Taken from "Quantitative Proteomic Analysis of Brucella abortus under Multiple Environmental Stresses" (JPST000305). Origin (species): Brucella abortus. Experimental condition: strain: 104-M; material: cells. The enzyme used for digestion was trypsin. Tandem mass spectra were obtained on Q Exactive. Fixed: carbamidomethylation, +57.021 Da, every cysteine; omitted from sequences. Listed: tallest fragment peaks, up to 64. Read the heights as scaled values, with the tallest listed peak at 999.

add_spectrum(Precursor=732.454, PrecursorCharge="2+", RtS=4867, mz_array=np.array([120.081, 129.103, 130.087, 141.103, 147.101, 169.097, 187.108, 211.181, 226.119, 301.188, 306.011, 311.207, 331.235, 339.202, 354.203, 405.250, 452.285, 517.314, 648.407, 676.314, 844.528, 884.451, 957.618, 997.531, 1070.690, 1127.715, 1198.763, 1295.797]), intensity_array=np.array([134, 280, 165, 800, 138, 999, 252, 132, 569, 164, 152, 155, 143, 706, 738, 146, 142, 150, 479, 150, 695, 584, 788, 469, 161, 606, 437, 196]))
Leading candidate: PAPAGLITLLWALK
Reliability: very high, 99%
Modified residues: none
Molecular formula: C72H118N16O16
Calculated monoisotopic mass: 1462.8912 Da
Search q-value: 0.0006
Precursor neutral mass: 1462.893 Da
Identified fragments:
| m/z | ion |
|---|---|
| 169.097 | b2 |
| 141.103 | a2 |
| 957.618 | y8 |
| 339.202 | internal PAGL |
| 844.528 | y7 |
| 1127.715 | y10 |
| 226.119 | internal PAG |
| 648.407 | y12++ |
| 1198.763 | y11 |
| 129.103 | y1-H2O |
| 1295.797 | y12 |
| 130.087 | y1-NH3 |
| 1070.690 | y9 |
| 517.314 | y4 |
| 331.235 | y3 |
| 452.285 | internal PAGLI |